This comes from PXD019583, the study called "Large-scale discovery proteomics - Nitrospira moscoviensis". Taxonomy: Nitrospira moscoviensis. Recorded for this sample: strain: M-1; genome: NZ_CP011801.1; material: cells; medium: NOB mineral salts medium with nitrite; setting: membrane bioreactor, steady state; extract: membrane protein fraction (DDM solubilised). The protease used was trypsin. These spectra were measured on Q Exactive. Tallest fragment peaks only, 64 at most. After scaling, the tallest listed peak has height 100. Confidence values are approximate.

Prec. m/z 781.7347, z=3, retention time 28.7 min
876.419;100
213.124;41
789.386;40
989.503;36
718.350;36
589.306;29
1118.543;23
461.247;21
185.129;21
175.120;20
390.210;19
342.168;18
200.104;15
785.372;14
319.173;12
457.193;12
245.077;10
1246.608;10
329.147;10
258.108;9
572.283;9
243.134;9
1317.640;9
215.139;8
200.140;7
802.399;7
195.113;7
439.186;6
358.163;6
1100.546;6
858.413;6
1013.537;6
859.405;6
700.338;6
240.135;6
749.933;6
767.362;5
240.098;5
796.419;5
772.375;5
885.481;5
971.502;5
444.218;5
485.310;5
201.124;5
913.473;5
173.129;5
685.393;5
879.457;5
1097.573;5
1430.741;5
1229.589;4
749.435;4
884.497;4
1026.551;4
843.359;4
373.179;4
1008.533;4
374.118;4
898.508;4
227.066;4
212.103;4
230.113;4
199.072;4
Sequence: [Formyl]-ALEDEKAKLAQELSAEQAAGSR (0.90)
Calculated monoisotopic mass: 2342.1714 Da | Matched intensity: 87% | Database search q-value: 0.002 | Source protein: OmpA-like domain-containing protein (NITMOv2_2507, A0A0K2GD97) | Protein positions: 56-77 | Protein's organism: Nitrospira moscoviensis | Neutral mass: 2342.182 Da | Residues the ladder does not order: A1-L2, E5-A7, G20-S21
Interpreted peaks: y1 +R at 175.120, y3 +GS at 319.173, y4 +A at 390.210, y5 +A at 461.247, y6 +Q at 589.306, y7 +E at 718.350, y8 +A at 789.386, y9 +S at 876.419, y10 +L at 989.503, y11 +E at 1118.543, y12 +Q at 1246.608, y13 +A at 1317.640, b2 +[Formyl]-AL at 213.124, b3 +E at 342.168, b4 +D at 457.193, b7 +EKA at 785.372, b8 +K at 913.473, b9 +L at 1026.551, y4-NH3 at 373.179, y5-NH3 at 444.218, y6-NH3 at 572.283, y7-H2O at 700.338, y9-H2O at 858.413, y10-H2O at 971.502, y11-H2O at 1100.546, y12-NH3 at 1229.589, b2-H2O at 195.113, b4-H2O at 439.186, b7-H2O at 767.362, b9-H2O at 1008.533, a2 at 185.129, int(LS-CO) at 173.129, int(AQ) at 200.104, int(KA) at 200.140, int(LS) at 201.124, int(LE-CO) at 215.139, int(ED-H2O) at 227.066, int(QE-CO) at 230.113, int(QE-H2O) at 240.098, int(LE) at 243.134, int(ED) at 245.077, int(QE) at 258.108, int(AQE) at 329.147, int(LED) at 358.163, int(EDE) at 374.118